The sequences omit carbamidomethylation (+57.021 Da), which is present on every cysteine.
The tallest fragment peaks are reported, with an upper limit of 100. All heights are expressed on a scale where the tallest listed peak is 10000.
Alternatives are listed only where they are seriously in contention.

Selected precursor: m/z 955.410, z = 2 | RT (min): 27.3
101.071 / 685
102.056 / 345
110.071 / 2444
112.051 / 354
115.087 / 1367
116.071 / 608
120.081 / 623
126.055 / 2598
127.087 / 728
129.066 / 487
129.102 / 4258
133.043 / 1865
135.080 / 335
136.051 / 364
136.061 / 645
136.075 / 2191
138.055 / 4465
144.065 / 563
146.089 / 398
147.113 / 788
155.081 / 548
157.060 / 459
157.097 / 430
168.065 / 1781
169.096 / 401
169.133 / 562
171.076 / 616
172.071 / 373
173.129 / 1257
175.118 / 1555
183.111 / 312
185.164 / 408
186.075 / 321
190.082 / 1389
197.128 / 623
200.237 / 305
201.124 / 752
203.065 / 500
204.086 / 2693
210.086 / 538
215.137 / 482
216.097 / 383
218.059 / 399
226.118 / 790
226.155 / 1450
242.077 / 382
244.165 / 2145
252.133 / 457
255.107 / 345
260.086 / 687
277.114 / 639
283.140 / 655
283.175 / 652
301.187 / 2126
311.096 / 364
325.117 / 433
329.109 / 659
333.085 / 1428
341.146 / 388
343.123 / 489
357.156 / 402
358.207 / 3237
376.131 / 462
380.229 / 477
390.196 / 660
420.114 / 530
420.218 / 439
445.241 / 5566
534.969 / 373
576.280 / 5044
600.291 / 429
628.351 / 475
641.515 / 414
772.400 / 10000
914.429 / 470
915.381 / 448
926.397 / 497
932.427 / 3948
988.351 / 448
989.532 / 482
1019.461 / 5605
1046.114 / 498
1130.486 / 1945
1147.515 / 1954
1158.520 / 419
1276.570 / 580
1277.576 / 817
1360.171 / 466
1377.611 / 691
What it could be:
1. ISDGCTEQSCPVMSGGPK, probability 0.99
Modifications: only the fixed ones | Elemental formula: C75H124N22O30S3 | Theoretical neutral mass: 1908.8016 Da | Protein: MOB kinase activator 3A (MOB3A, Q96BX8) | Location: 79-96 | Species: Homo sapiens | Residues whose order the peaks leave open: I1-S2, D3-C5, P11-V12
Peak identities:
101.071	imm. Q
102.056	imm. E
127.087	internal-GP-CO
129.102	y1-H2O
133.043	imm. C(cam)
147.113	y1
155.081	internal-GP
169.133	internal-PV-CO
173.129	a2
183.111	b2-H2O
197.128	internal-PV
201.124	b2
203.065	internal-SD
216.097	internal-QS
218.059	internal-GC
226.155	y2-H2O
242.077	internal-SDG-H2O
244.165	y2
260.086	internal-SDG
283.175	y3-H2O
301.187	y3
333.085	internal-DGC
357.156	internal-CPV
358.207	y4
376.131	internal-QSC
420.114	internal-SDGC
445.241	y5
576.280	y6
772.400	y8
914.429	y9-H2O
932.427	y9
1019.461	y10
1130.486	y11-NH3
1147.515	y11
1276.570	y12
1277.576	y12 isotope
1377.611	y13

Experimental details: The sample analysed here came from Homo sapiens. Conditions of this sample: material: peripheral blood mononuclear cells; treatment: inflammatory stimulation plus dexamethasone; extract: cytoplasmic proteins. Fragmentation used: HCD.